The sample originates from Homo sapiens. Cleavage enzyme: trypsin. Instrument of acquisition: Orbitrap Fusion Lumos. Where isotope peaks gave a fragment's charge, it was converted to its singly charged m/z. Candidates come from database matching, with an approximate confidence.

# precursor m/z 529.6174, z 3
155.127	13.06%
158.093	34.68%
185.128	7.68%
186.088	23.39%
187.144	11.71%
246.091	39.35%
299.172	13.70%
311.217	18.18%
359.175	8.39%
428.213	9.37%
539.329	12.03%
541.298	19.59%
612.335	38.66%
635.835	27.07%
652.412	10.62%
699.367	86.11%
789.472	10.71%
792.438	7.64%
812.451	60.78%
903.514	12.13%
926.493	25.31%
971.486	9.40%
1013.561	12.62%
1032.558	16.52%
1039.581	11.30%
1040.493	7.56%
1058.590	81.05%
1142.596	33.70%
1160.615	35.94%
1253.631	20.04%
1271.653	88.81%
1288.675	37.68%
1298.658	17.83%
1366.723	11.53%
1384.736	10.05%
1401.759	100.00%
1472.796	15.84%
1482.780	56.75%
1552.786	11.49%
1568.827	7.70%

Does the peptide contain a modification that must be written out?
Yes, the peptide is modified: a heavy SILAC label on K14.

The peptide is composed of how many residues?
14 residues.

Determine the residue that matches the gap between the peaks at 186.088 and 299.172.
Gap of 113.084 observed, consistent with residue mass 113.084 for leucine or isoleucine (L/I).

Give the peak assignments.
155.127 [y1 +K[+8.0142]]; 311.217 [y3 +GV]; 539.329 [y5 +ID]; 652.412 [y6 +I]; 789.472 [y7 +H]; 903.514 [y8 +N]; 1032.558 [y9 +E]; 1160.615 [y10 +Q]; 1288.675 [y11 +Q]; 1401.759 [y12 +L]; 1472.796 [y13 +A]; 186.088 [b2 +NA]; 299.172 [b3 +L]; 1142.596 [y10-H2O]; 1271.653 [y11-NH3]; 635.835 [y11-H2O²⁺]; 1384.736 [y12-NH3]; 158.093 [a2]; 185.128 [int AL]

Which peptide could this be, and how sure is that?
NALQQENHIIDGVK[+8.0142] [secure, 99%]

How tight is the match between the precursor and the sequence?
Calculation gives m/z 529.6174, hence an error of 0.0 ppm.

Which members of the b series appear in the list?
b2 and b3.